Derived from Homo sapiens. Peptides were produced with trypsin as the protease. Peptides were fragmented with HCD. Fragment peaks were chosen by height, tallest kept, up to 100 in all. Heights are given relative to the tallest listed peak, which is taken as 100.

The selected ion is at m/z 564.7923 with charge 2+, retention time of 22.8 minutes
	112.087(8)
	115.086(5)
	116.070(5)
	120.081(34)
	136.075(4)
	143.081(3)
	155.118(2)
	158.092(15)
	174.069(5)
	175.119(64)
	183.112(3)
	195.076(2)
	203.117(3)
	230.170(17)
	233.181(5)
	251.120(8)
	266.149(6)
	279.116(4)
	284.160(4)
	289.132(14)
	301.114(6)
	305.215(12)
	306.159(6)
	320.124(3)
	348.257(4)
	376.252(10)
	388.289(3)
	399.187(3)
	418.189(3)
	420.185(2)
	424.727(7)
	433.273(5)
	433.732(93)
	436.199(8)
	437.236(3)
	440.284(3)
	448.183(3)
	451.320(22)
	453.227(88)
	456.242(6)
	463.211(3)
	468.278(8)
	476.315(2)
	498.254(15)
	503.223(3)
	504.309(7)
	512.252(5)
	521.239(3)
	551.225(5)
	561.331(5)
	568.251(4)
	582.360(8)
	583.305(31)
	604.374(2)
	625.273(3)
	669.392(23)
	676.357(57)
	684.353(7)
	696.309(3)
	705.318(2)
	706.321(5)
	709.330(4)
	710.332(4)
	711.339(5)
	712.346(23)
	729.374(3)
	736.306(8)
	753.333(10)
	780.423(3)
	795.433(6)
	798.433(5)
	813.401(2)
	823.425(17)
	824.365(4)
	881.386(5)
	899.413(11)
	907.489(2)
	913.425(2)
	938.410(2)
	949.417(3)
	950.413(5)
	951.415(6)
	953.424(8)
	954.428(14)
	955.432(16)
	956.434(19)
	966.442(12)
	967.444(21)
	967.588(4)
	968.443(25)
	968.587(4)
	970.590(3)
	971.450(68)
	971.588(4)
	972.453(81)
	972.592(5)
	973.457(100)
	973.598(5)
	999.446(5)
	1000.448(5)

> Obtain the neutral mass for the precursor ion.
M = (m/z − 1.00728) × 2 = 1127.570 Da.

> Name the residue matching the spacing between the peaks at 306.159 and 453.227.
The peaks are 147.068 apart, matching phenylalanine (F) with residue mass 147.068.

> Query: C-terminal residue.
Residue: arginine (R).

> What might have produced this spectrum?
[TMTpro]-AGAGDFMR
Conf.: 0.99
Other contenders: n/a

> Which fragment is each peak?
{"y3": 453.227, "y1": 175.119, "b5": 676.357, "imm(F)": 120.081, "b6": 823.425, "y1-NH3": 158.092, "y2-NH3": 289.132, "whole tag": 305.215, "y7": 753.333, "b1": 376.252, "y3-NH3": 436.199, "y7-NH3": 736.306, "imm(R-NH3)": 112.087, "b3": 504.309, "internal GAGD": 301.114, "y2": 306.159, "a6": 795.433, "y4-NH3": 551.225, "b2": 433.273, "b4": 561.331, "a1": 348.257, "y4": 568.251, "internal GDF": 320.124, "y5": 625.273, "y6": 696.309, "a3": 476.315}

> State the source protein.
Peptidyl-prolyl cis-trans isomerase FKBP10 (FKBP10, Q96AY3), residues 283 to 290.

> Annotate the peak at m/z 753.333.
Identity of m/z 753.333: y7 - the last 7 residues (GAGDFMR), charge 1+.

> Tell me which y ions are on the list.
y1, y2, y3, y4, y5, y6 and y7.

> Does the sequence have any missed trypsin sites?
Zero.